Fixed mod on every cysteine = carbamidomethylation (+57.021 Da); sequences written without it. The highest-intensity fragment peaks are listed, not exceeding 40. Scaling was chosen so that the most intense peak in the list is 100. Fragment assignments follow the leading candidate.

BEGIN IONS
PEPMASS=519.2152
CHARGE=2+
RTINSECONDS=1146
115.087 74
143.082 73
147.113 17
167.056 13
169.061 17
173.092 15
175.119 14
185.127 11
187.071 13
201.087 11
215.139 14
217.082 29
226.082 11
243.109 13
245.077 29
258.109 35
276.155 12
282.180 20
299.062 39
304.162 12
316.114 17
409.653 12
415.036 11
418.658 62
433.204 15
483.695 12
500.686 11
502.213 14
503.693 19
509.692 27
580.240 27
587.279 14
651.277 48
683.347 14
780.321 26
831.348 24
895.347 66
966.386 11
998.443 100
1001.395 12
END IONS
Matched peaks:
- 115.087: a(2)
- 143.082: b(2)
- 173.092: internal-EA-CO
- 175.119: y(1)
- 187.071: internal-AD
- 201.087: internal-EA
- 217.082: internal-DE-CO
- 245.077: internal-DE
- 258.109: b(3)
- 304.162: y(2)
- 316.114: internal-ADE
- 433.204: y(3)
- 483.695: y(8) 2+
- 580.240: y(4)
- 587.279: y(5)-CH4SO
- 651.277: y(5)
- 780.321: y(6)
- 831.348: y(7)-CH4SO
- 895.347: y(7)
- 966.386: y(8)
Call: AADEAM(ox)EER 99%
PTMs: oxidation on M6 | Calculated mass: 1036.4131 Da | Precursor error: +2.6 ppm | Source protein: tRNA (guanine(26)-N(2))-dimethyltransferase (TRMT1, Q9NXH9) | Position in protein: 571-579 | Species: Homo sapiens | Stretches of unproven order: none

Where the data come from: Biological source: Homo sapiens. Cleavage enzyme: trypsin. The peptide ions were fragmented by HCD.